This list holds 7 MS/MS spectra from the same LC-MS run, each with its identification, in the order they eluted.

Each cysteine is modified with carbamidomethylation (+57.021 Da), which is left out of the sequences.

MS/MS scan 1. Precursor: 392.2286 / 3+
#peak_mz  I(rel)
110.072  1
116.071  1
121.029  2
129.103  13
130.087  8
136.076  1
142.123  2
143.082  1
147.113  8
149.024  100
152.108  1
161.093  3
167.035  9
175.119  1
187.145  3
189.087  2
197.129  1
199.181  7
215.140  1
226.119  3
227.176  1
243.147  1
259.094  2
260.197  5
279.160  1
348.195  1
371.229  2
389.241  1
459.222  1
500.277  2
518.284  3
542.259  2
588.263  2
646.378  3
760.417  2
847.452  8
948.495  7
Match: ILTSNKEELK
Certainty: 99%
Explained peaks: y1-H2O+ at 129.103, y1-NH3+ at 130.087, y1+ at 147.113, a2+ at 199.181, b2+ at 227.176, y2+ at 260.197, y3-H2O+ at 371.229, y3+ at 389.241, int. SNKE at 459.222, y4-H2O+ at 500.277, y4+ at 518.284, y5+ at 646.378, y6+ at 760.417, y7+ at 847.452, y8+ at 948.495

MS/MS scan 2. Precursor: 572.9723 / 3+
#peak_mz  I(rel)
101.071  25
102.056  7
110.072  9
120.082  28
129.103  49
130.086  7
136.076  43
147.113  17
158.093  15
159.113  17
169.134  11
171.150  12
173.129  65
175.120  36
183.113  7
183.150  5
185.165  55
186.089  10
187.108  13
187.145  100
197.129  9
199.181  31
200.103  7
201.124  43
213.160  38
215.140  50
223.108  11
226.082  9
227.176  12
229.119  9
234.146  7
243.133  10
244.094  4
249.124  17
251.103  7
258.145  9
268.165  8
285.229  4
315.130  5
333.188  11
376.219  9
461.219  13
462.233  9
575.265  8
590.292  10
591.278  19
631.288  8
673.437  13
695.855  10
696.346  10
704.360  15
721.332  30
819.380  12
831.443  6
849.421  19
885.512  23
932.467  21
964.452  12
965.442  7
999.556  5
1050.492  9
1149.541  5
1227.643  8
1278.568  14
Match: VLIIENADKMQESAR
Certainty: 99%
Explained peaks: imm Q at 101.071, imm E at 102.056, y1-NH3+ at 158.093, y1+ at 175.120, a2+ at 185.165, b2+ at 213.160, y4-NH3++ at 223.108, int. ENA at 315.130, y3+ at 333.188, y4+ at 462.233, y10++ at 575.265, y5+ at 590.292, y11-NH3++ at 631.288, y12++ at 696.346, y6+ at 721.332, y7+ at 849.421, y8+ at 964.452, y10+ at 1149.541, y11+ at 1278.568

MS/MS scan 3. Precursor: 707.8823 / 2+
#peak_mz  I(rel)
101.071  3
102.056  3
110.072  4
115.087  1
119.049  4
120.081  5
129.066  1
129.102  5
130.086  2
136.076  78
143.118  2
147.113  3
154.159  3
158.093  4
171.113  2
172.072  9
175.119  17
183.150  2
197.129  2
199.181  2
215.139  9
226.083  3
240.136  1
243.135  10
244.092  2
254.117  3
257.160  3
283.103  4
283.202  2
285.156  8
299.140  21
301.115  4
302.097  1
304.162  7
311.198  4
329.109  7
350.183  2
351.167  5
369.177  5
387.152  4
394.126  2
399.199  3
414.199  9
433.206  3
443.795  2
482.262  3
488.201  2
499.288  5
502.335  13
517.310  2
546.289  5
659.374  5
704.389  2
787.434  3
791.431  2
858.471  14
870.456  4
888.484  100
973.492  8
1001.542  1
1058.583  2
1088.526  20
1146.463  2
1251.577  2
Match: LENGIPSSDTILR
Certainty: 99%
Explained peaks: imm E at 102.056, y1-NH3+ at 158.093, y1+ at 175.119, a2+ at 215.139, b2+ at 243.135, int. ENG-H2O at 283.103, int. NGI at 285.156, int. ENG at 301.115, int. PSSD at 387.152, b4+ at 414.199, int. PSSDT at 488.201, y4+ at 502.335, y6+ at 704.389, y7+ at 791.431, y8+ at 888.484, y10+ at 1058.583

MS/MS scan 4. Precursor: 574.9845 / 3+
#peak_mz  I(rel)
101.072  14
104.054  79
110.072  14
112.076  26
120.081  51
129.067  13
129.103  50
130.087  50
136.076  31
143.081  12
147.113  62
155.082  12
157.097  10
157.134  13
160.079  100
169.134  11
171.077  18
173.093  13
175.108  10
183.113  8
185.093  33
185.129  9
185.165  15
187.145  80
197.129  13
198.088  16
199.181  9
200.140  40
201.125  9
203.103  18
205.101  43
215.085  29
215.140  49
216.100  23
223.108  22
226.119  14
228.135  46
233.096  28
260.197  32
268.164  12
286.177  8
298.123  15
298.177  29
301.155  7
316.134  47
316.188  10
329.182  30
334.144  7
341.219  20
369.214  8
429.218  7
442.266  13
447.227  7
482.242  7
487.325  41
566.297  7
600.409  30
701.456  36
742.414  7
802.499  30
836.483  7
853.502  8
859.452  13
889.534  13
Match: MTTLATNTSTTINIIK
Certainty: 99%
Explained peaks: imm M at 104.054, y1-H2O+ at 129.103, y1-NH3+ at 130.087, y1+ at 147.113, int. AT-H2O at 155.082, int. LA-CO at 157.134, int. AT at 173.093, int. TT-CO at 175.108, int. TT-H2O at 185.093, int. LA at 185.129, y3++ at 187.145, int. TL-H2O at 197.129, int. TN-H2O at 198.088, int. IN-CO at 200.140, int. TT at 203.103, a2+ at 205.101, b2-H2O+ at 215.085, int. TL at 215.140, int. TN at 216.100, int. IN at 228.135, b2+ at 233.096, y2+ at 260.197, int. TLA-H2O at 268.164, int. TLA at 286.177, int. TTL-H2O at 298.177, b3-H2O+ at 316.134, int. TTL at 316.188, int. TIN at 329.182, b3+ at 334.144, int. INI at 341.219, b4-H2O+ at 429.218, int. TINI at 442.266, b4+ at 447.227, y4+ at 487.325, y5+ at 600.409, y6+ at 701.456, y7+ at 802.499, y8+ at 889.534

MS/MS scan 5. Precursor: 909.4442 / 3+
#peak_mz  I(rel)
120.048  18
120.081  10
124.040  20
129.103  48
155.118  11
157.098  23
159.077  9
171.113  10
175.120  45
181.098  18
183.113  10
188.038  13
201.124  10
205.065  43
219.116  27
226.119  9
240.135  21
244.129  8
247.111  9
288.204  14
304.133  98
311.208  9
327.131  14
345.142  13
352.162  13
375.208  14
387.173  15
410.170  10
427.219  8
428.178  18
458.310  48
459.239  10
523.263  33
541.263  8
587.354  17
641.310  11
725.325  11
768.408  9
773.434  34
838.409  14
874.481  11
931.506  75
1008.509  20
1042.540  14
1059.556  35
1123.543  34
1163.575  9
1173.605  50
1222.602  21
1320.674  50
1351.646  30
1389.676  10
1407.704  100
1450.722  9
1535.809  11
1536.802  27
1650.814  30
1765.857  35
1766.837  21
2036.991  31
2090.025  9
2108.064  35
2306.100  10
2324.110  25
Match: VGM[+15.9949]VTDAGTIDDKSFNQGTWEGIIR
Certainty: 99%
Explained peaks: imm F at 120.081, a2+ at 129.103, b2+ at 157.098, int. GT at 159.077, int. GI at 171.113, y1+ at 175.120, int. VT-H2O at 183.113, int. VT at 201.124, int. GM[+15.9949] at 205.065, int. M[+15.9949]V-CO at 219.116, b3-CH4SO+ at 240.135, int. DK at 244.129, int. M[+15.9949]V at 247.111, y2+ at 288.204, b3+ at 304.133, int. TDAG at 345.142, y4+ at 458.310, y5+ at 587.354, y13++ at 768.408, y6+ at 773.434, y7+ at 874.481, y8+ at 931.506, y9-NH3+ at 1042.540, y9+ at 1059.556, y10+ at 1173.605, y11+ at 1320.674, y12+ at 1407.704, y13+ at 1535.809, y14+ at 1650.814, y15+ at 1765.857, y19-H2O+ at 2090.025, y19+ at 2108.064, y21-H2O+ at 2306.100, y21+ at 2324.110

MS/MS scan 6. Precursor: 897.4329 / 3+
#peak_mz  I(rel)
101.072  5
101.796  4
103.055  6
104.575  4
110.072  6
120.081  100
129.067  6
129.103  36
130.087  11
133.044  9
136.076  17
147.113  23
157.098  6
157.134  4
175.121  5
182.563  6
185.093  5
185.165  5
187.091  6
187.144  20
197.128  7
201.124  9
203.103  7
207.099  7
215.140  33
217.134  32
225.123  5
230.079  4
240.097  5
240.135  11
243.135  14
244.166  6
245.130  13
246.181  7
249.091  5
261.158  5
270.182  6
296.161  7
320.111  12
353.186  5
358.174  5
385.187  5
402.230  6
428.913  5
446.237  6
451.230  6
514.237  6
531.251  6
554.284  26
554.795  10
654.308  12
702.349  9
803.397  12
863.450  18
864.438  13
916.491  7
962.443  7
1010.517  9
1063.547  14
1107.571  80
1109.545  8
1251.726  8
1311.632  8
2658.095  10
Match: ELAGSDVM[+15.9949]TCSVIGFPFGTQTTEVK
Certainty: 90%
Explained peaks: imm Q at 101.072, imm F at 120.081, int. AG at 129.067, y1-H2O+ at 129.103, y1-NH3+ at 130.087, imm C(cam) at 133.044, y1+ at 147.113, int. TT-H2O at 185.093, int. TT at 203.103, a2+ at 215.140, int. FP-CO at 217.134, b2-H2O+ at 225.123, b2+ at 243.135, int. FP at 245.130, y2+ at 246.181, int. M[+15.9949]T at 249.091, int. VIG at 270.182, b3-H2O+ at 296.161, y10++ at 554.284, b7-H2O+ at 654.308, y8+ at 863.450, y9+ at 1010.517, y10+ at 1107.571

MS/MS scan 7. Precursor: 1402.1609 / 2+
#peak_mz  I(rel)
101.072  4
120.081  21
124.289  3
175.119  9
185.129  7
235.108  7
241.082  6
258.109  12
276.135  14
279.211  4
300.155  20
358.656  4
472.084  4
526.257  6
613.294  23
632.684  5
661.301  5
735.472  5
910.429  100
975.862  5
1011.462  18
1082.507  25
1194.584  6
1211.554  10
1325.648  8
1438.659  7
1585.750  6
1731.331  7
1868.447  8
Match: LADFQEQTGDLFNLEATPAESTSYR
Certainty: 90%
Explained peaks: imm Q at 101.072, imm F at 120.081, y1+ at 175.119, b2+ at 185.129, int. QE at 258.109, int. FQ at 276.135, b3+ at 300.155, y4+ at 526.257, y5+ at 613.294, y8+ at 910.429, y9+ at 1011.462, y10+ at 1082.507, y11+ at 1211.554, y13+ at 1438.659, y14+ at 1585.750

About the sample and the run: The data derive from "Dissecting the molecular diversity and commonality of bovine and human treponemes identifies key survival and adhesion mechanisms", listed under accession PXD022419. The sample: material: cell pellet. Protein digestion was performed with trypsin. Instrument of acquisition: Q Exactive.